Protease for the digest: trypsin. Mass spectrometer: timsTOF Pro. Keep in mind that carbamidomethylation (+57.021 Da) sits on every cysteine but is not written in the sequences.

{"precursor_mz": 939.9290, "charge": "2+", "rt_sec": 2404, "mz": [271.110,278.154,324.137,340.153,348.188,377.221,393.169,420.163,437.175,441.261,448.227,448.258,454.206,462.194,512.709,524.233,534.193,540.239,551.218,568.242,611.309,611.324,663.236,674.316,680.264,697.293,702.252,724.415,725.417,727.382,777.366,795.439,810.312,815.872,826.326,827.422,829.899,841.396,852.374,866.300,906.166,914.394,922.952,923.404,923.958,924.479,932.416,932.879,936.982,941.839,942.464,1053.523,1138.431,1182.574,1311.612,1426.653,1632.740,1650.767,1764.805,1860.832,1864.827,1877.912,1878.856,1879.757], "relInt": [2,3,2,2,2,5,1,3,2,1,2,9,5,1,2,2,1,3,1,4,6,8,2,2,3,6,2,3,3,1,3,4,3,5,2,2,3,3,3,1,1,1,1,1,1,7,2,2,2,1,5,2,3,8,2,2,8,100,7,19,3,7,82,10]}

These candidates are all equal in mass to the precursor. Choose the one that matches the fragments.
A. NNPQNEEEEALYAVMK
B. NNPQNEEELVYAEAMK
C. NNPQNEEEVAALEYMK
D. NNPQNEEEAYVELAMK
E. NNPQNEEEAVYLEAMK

Answer A: NNPQNEEEEALYAVMK. Series b and y, matched ions: 17 for A, 12 for B, 12 for C, 12 for D and 12 for E.

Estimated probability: 99%
Identified fragments: 1650.767 y14, 1878.856 p, 448.258 y4, 1182.574 y10, 1632.740 y14-H2O, 611.324 y5, 1764.805 y15, 924.479 y8, 697.293 b6, 454.206 b4, 377.221 y3, 795.439 y7, 568.242 b5, 680.264 b6-NH3, 777.366 y13 2+, 724.415 y6, 278.154 y2, 1138.431 b10-NH3, 826.326 b7, 1311.612 y11, 437.175 b4-NH3, 1053.523 y9, 551.218 b5-NH3